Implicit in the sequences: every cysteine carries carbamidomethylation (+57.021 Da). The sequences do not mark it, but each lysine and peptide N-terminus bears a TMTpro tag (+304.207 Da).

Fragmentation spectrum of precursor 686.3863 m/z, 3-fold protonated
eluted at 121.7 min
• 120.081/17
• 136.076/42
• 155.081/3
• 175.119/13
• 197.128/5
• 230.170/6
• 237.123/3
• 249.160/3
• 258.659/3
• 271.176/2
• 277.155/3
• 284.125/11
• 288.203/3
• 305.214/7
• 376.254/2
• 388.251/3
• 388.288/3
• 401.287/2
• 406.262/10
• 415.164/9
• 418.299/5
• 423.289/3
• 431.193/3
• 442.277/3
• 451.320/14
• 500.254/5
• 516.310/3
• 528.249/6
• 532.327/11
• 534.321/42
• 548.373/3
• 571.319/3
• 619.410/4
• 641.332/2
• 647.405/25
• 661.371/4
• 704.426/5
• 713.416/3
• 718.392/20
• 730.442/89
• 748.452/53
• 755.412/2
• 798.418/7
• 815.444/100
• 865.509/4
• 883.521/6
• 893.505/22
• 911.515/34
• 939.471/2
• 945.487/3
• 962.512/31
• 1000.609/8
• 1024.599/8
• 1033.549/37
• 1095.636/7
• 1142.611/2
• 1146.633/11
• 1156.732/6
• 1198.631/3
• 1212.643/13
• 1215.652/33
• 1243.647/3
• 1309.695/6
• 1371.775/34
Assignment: TQITYLAFPGEMLLR
Assignment confidence: 99%
Modifications: only the fixed ones
Precursor mass error: +0.9 ppm
Intensity explained: 79%
Bond coverage: 14 of 14
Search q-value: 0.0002
Species: Mus musculus
Neutral mass: 2056.137 Da
Fragment assignments: y1 = 175.119 | y2 = 288.203 | y3 = 401.287 | y4 = 532.327 | y5 = 661.371 | y6 = 718.392 | y7 = 815.444 | y8 = 962.512 | y9 = 1033.549 | y10 = 1146.633 | y11 = 1309.695 | b1 = 406.262 | b2 = 534.321 | b3 = 647.405 | b4 = 748.452 | b5 = 911.515 | b6 = 1024.599 | b7 = 1095.636 | y2-NH3 = 271.176 | y7-NH3 = 798.418 | y8-NH3 = 945.487 | b2-H2O = 516.310 | b4-H2O = 730.442 | b5-H2O = 893.505 | a3 = 619.410 | a5 = 883.521 | internal PG = 155.081 | internal YL-CO = 249.160 | internal YL = 277.155 | internal PGE = 284.125 | internal PGEM = 415.164 | internal FPGE = 431.193 | internal PGEML = 528.249 | internal PGEMLL = 641.332 | immonium F = 120.081 | immonium Y = 136.076 | cleaved tag = 305.214

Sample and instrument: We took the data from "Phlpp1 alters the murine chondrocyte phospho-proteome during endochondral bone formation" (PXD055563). Species sampled: Mus musculus. Digest: trypsin. Acquisition was done on Orbitrap Fusion Lumos.